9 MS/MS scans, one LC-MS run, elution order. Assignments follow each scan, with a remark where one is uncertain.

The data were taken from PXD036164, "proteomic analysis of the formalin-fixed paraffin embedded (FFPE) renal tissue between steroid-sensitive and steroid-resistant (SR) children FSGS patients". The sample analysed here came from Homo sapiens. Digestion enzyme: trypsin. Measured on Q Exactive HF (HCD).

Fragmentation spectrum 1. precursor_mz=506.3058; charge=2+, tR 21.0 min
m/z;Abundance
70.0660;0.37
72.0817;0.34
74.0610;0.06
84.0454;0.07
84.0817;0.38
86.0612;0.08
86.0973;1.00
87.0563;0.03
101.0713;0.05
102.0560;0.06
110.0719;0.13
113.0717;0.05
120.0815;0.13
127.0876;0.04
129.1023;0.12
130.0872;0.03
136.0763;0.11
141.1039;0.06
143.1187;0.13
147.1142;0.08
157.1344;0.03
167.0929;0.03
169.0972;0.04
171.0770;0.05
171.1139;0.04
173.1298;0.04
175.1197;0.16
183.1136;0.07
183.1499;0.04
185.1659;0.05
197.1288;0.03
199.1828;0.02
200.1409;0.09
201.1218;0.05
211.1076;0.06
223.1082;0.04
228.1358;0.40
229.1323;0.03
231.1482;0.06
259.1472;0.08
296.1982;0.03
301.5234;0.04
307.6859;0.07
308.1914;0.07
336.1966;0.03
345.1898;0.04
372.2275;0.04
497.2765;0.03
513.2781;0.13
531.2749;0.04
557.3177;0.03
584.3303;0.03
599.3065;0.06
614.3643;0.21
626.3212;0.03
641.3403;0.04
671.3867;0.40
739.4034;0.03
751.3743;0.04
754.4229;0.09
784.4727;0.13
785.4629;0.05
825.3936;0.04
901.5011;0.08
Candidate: LNIGPSK[Formyl]VR, probability 85%
Intensity explained: 53% | Bond coverage: 4 of 8 | Residues the ladder does not order: L1-N2, P5-V8
Explained peaks:
y1	175.12
y5	614.36
y5++	307.69
y6	671.39
y6++	336.20
y7	784.47
b2	228.14
b2-NH3	211.11
a2	200.14
IG-CO internal	143.12
IG internal	171.11
immonium P	70.07
immonium V	72.08
immonium L/I	86.10
immonium N	87.06

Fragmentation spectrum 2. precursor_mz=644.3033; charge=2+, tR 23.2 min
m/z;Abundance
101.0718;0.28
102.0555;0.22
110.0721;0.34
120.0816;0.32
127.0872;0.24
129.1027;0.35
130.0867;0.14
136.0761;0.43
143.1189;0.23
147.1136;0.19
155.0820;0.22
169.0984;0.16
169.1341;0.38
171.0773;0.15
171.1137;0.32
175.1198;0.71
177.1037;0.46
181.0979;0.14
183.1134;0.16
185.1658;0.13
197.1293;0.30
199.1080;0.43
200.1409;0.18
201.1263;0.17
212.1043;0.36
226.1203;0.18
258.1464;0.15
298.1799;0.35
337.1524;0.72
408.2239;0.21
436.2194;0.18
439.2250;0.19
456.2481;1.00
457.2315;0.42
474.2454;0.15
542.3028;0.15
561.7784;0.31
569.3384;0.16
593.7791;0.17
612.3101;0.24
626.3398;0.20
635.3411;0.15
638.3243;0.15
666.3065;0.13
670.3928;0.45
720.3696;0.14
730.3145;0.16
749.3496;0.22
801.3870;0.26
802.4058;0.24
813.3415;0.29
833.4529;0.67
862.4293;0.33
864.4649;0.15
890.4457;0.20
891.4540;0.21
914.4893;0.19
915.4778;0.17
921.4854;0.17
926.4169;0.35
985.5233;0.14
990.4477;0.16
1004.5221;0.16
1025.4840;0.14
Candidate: TPVLM[Oxidation]NFM[Dioxidation]MR, probability 50%; or TPVLM[Oxidation]NFMM[Dioxidation]R, probability 40%
Too few site-determining ions to place the modification firmly.
Explained peaks under the best match:
y1	175.12
y5	730.31
y7	990.45
y9++	593.78
b2	199.11
b3	298.18
y6-CH4SO	813.34
y9-CH4SO++	561.78
b2-H2O	181.10
b7-H2O	801.39
a2	171.11
immonium F	120.08

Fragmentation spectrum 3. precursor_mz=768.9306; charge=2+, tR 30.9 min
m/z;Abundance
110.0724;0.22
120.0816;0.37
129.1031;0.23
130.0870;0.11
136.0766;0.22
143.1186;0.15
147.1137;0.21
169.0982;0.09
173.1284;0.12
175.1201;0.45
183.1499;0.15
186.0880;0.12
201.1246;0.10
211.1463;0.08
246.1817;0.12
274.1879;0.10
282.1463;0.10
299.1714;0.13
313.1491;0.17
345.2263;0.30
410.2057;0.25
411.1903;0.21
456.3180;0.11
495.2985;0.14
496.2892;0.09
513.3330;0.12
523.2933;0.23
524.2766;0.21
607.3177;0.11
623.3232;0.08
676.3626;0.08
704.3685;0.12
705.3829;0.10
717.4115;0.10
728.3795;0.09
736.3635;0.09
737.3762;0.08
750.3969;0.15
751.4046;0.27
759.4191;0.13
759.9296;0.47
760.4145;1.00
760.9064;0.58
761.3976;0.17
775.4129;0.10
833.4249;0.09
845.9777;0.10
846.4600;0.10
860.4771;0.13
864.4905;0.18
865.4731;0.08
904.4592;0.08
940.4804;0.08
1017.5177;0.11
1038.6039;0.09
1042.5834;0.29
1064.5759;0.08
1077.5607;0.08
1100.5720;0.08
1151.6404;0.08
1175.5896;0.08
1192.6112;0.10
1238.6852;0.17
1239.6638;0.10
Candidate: QGLSSSIFTK[Dimethyl]DLGR, probability 85%
Intensity explained: 34% | Bond coverage: 7 of 13 | Residues the ladder does not order: Q1-G2, S5-I7, T9-D11, L12-G13
Explained peaks:
y1	175.12
y3	345.23
y6	717.41
y7	864.49
y10	1151.64
y11	1238.69
b2	186.09
b3	299.17
b11	1192.61
b3-NH3	282.15
b11-NH3	1175.59
prec-H2O++	759.93
prec-NH3++	760.41
immonium F	120.08

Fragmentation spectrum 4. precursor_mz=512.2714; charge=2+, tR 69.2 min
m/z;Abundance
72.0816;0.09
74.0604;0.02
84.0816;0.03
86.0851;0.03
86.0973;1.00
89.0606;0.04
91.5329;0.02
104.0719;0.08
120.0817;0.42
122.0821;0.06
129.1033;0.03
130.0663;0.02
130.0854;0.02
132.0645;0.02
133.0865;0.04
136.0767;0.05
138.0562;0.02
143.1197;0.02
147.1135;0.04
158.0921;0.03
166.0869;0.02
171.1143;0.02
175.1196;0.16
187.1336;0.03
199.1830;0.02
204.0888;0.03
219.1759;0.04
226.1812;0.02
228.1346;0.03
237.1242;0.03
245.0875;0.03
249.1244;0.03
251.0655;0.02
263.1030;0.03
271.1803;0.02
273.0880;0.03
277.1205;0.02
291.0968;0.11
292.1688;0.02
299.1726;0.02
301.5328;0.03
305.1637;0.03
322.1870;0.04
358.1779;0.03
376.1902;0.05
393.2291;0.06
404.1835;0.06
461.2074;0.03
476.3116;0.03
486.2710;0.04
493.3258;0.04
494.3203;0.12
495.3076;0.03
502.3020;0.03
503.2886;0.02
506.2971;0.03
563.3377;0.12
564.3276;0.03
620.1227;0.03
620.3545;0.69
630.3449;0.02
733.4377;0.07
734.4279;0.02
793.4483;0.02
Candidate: [Formyl]-DFLGGLAFR, probability 85%
Intensity explained: 68% | Bond coverage: 6 of 8 | Residues the ladder does not order: D1-F2, G5-L6
Explained peaks:
y1	175.12
y2	322.19
y3	393.23
y5	563.34
y6	620.35
y7	733.44
b2	291.10
b3	404.18
b4	461.21
y1-NH3	158.09
y2-NH3	305.16
b2-H2O	273.09
a2	263.10
a3	376.19
LG-CO internal	143.12
LG internal	171.11
LGG internal	228.13
GGLA internal	299.17
immonium L/I	86.10
immonium F	120.08

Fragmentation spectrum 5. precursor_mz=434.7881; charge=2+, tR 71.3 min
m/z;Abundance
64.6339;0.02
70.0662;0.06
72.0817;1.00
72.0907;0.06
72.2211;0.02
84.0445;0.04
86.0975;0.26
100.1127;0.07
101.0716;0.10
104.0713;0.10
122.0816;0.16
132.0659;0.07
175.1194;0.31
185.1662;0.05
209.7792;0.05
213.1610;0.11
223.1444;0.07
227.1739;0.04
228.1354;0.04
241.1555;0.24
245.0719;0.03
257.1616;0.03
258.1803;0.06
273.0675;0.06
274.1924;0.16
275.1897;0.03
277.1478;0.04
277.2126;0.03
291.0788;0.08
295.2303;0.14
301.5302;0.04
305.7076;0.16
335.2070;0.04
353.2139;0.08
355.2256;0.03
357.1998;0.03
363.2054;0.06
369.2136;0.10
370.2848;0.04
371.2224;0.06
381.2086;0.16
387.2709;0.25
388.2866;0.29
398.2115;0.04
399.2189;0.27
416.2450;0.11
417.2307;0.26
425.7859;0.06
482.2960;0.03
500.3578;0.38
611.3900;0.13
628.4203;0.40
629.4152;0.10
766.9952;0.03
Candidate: [Formyl]-LVQLLVR, probability 85%
Intensity explained: 56% | Bond coverage: 5 of 6 | Residues the ladder does not order: L1-V2
Explained peaks:
y1	175.12
y2	274.19
y3	387.27
y4	500.36
y5	628.42
b2	241.16
b3	369.21
b4	482.30
y2-NH3	257.16
y5-NH3	611.39
b2-H2O	223.14
a2	213.16
prec-H2O++	425.79
LL internal	227.17
VQ internal	228.14
immonium V	72.08
immonium Q-NH3	84.04
immonium L/I	86.10
immonium Q	101.07

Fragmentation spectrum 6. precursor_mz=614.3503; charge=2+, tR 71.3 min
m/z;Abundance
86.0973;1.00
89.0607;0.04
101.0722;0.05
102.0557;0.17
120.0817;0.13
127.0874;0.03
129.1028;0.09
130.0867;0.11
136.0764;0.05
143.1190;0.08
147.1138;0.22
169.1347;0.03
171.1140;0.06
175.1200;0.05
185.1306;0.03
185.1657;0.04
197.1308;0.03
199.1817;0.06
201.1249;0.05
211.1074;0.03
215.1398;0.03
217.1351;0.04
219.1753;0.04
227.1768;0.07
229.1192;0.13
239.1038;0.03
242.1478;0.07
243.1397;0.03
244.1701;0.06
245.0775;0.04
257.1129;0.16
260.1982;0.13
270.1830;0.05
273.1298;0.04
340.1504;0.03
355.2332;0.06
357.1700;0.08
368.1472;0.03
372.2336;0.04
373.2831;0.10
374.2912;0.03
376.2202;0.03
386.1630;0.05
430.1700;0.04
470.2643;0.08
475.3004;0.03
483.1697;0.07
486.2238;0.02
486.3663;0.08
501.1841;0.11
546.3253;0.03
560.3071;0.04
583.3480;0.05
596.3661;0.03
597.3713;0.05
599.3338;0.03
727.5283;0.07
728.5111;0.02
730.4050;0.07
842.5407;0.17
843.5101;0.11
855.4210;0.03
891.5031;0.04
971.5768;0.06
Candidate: [Formyl]-DLEDLQILIK, probability 75%
Explained peaks:
y1	147.11
y2	260.20
y3	373.28
y4	486.37
y7	842.54
y8	971.58
b2	257.11
b3	386.16
b4	501.18
b7	855.42
y1-H2O	129.10
y1-NH3	130.09
b2-H2O	239.10
b3-H2O	368.15
b4-H2O	483.17
a2	229.12
IL-CO internal	199.18
IL internal	227.18
ED internal	245.08
LQI internal	355.23
DLQI internal	470.26
EDLQ internal	486.22
immonium L/I	86.10
immonium Q	101.07
immonium E	102.06

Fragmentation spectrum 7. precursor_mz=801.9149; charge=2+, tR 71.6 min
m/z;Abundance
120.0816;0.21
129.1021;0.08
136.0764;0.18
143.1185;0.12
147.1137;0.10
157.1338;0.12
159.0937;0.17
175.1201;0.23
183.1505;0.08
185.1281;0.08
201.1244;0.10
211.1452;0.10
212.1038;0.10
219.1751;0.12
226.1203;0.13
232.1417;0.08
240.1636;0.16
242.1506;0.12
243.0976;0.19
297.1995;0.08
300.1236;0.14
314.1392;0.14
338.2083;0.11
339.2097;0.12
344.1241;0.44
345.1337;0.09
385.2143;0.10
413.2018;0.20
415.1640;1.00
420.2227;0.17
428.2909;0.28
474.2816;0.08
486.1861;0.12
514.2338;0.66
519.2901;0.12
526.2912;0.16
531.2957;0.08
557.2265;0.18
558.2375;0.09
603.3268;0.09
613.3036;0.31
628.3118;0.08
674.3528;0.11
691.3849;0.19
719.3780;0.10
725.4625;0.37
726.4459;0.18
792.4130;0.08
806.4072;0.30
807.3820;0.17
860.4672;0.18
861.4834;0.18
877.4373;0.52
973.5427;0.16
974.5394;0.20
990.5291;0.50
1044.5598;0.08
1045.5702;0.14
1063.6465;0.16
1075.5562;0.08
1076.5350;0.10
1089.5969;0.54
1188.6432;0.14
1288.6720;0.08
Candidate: [Formyl]-EWAVVLADTAVTSGR, probability 90%
Intensity explained: 48% | Bond coverage: 11 of 14 | Residues the ladder does not order: E1-W2, T9-A10, T12-S13
Explained peaks:
y1	175.12
y2	232.14
y4	420.22
y5	519.29
y7	691.38
y8	806.41
y9	877.44
y10	990.53
y11	1089.60
b2	344.12
b3	415.16
b4	514.23
b5	613.30
y7-NH3	674.35
LA-CO internal	157.13
LA internal	185.13
VT internal	201.12
immonium W	159.09

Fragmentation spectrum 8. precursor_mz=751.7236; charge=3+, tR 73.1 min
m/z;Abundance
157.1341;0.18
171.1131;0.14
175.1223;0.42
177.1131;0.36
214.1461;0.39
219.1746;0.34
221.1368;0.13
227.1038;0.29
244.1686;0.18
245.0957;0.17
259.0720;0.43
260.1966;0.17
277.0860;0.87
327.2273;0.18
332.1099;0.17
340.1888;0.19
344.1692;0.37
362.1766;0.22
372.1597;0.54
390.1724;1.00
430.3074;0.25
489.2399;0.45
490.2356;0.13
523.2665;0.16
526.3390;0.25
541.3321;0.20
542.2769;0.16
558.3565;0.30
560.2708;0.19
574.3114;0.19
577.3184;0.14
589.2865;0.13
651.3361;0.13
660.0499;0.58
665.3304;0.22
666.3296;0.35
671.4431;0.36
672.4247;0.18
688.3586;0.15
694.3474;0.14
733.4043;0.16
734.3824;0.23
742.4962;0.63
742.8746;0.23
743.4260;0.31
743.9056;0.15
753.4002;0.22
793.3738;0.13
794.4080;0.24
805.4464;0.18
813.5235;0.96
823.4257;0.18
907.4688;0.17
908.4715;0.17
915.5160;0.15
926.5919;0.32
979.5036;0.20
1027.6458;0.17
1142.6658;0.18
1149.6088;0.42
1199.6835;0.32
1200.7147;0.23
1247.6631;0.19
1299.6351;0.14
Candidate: [Formyl]-M[Oxidation]TLVASEDYGDTLAAIQGLLK, probability 90%
Intensity explained: 45% | Bond coverage: 14 of 20 | Residues the ladder does not order: M1-T2, S6-Y9, G18-L19, L20-K21
Explained peaks:
y2	260.20
y4	430.31
y5	558.36
y6	671.44
y7	742.50
y8	813.52
y9	926.59
y10	1027.65
y11	1142.67
y12	1199.68
b2	277.09
b3	390.17
b4	489.24
b5	560.27
y5-NH3	541.33
b2-H2O	259.07
b3-H2O	372.16
a3	362.18
VA internal	171.11
SED internal	332.11

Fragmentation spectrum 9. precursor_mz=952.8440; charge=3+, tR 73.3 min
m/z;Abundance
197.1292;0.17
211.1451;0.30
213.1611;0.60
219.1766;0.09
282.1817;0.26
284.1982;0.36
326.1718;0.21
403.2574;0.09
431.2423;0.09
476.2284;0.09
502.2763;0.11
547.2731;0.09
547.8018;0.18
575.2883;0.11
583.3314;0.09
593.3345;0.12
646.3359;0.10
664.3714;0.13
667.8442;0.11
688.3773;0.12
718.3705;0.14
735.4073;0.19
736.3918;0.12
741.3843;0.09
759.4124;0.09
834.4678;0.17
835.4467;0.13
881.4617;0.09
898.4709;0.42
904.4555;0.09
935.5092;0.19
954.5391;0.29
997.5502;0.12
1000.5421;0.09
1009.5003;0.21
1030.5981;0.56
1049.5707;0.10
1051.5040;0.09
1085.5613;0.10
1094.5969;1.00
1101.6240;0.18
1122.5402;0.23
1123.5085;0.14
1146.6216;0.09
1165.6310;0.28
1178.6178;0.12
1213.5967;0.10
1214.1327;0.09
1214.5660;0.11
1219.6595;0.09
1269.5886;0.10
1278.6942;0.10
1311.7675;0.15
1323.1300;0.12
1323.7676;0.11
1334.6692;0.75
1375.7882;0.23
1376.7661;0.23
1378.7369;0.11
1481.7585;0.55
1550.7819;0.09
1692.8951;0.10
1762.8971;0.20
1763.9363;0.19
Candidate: IVAFADAAVEPIDFPIAPVYAASM[Oxidation]VLK plus a sodium ion in place of a proton (+21.982 Da), site not determined, probability 90%
Explained peaks:
y5	593.33
y6	664.37
y7	735.41
y8	898.47
y9	997.55
y10	1094.60
y10++	547.80
y11	1165.63
y12	1278.69
y13	1375.79
y17++	935.51
y23++	1213.60
b2	213.16
b3	284.20
b7	688.38
b8	759.41
b13	1334.67
b17	1762.90
y7-NH3	718.37
y10-CH4SO	1030.60
y13-CH4SO	1311.77
b8-H2O	741.38
PV internal	197.13
PI internal	211.15
PIA internal	282.18
VEP internal	326.17